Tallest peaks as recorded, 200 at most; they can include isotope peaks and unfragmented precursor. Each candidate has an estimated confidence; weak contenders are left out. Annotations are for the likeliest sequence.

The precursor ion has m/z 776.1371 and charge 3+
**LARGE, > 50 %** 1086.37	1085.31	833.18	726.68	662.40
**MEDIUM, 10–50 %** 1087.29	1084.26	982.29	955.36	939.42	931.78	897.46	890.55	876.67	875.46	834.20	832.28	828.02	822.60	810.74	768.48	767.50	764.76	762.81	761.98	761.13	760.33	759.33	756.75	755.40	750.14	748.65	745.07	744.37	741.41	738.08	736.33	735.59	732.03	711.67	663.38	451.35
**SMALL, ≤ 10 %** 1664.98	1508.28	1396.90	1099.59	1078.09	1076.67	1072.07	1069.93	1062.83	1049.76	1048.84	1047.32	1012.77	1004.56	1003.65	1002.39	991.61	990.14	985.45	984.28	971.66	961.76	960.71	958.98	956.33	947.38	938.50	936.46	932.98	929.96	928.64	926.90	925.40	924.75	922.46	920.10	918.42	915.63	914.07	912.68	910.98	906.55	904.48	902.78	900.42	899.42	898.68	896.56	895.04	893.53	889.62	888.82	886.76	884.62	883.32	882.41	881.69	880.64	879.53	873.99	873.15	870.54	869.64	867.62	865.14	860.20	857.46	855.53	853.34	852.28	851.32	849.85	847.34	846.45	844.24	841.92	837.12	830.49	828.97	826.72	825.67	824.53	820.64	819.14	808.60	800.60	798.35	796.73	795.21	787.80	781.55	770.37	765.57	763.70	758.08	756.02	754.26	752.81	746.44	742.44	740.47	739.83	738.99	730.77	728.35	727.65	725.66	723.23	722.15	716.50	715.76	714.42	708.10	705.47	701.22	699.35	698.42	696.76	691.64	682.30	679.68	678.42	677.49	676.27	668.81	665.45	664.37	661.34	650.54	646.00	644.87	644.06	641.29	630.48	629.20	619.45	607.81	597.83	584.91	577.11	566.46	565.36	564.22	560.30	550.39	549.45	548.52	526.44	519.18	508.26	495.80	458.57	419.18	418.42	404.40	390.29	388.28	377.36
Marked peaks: {"451.35": "y_1 +K[TMTpro]", "508.26": "y_2 +G", "565.36": "y_3 +G", "875.46": "y_6 +VNP", "955.36": "y_12^2+", "418.42": "b_1 +[TMTpro]-L", "904.48": "b_5", "726.68": "b_7^2+ +K[TMTpro]D", "759.33": "y_5-NH3", "662.40": "y_4 or b_3", "833.18": "y_10^2+ or b_9^2+", "770.37": "p-H2O^3+"}
Possible peptides:
1) [TMTpro]-LMLLEK[TMTpro]DVNPGGK[TMTpro] - 0.99
Modified residues: a TMTpro tag on the N-terminus, a TMTpro tag on K6 and a TMTpro tag on K13
Precursor mass error: -0.7 ppm
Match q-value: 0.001
Protein match: Serine/arginine repetitive matrix protein 2 (SRRM2, Q9UQ35)
Position in protein: 96-108
Measured neutral mass: 2325.389 Da
Order taken from the database: M2-E5, K6-D7, V8-P10

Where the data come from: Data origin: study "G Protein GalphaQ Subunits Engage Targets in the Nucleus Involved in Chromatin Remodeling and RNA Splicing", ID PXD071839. The sample is from Homo sapiens. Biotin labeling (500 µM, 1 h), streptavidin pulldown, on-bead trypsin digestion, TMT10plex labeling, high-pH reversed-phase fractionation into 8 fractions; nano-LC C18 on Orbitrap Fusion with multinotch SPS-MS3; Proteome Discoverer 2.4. The sample was digested using trypsin. Tandem mass spectra were obtained on Orbitrap Fusion by means of CID fragmentation. The fragment scans are low resolution (about ±0.5 m/z).